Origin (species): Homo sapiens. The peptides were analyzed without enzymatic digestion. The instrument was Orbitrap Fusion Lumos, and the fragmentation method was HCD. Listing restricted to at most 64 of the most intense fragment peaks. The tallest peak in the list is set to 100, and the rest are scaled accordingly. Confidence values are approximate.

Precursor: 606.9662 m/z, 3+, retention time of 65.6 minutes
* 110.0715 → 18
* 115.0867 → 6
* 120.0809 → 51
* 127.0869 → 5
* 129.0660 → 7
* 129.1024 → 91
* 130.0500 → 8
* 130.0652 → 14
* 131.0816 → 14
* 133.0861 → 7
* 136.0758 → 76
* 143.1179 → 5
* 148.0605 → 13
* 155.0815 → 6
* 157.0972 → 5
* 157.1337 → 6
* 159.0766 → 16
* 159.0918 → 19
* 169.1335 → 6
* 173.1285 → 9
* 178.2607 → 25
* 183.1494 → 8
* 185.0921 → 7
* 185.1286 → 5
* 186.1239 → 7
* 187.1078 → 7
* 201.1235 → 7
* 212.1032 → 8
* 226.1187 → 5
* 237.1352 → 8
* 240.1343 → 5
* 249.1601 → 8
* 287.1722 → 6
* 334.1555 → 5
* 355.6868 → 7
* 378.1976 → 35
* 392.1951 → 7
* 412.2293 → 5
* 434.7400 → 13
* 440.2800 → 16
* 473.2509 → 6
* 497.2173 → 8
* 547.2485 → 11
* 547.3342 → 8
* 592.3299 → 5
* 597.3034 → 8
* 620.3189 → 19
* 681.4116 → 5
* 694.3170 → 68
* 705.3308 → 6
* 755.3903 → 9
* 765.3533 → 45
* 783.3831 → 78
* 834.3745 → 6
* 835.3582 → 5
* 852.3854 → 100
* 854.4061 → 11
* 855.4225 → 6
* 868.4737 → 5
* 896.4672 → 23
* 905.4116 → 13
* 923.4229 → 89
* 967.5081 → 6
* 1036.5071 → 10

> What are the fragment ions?
148.06	y1 +E
547.25	y4 +RNE
694.32	y5 +F
765.35	y6 +A
852.39	y7 +S
923.42	y8 +A
1036.51	y9 +I
159.08	b2 +TG
287.17	b3 +K
473.25	b4 +W
620.32	b5 +F
783.38	b6 +Y
392.20	b6++
896.47	b7 +I
967.51	b8 +A
130.05	y1-H2O
834.37	y7-H2O
835.36	y7-NH3
905.41	y8-H2O
131.08	a2
755.39	a6
868.47	a7
157.13	int. IA-CO
185.13	int. IA
186.12	int. GK
334.16	int. WF
497.22	int. WFY
120.08	imm(F)
136.08	imm(Y)
159.09	imm(W)

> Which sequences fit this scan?
TGKWFYIASAFRNEE [99%]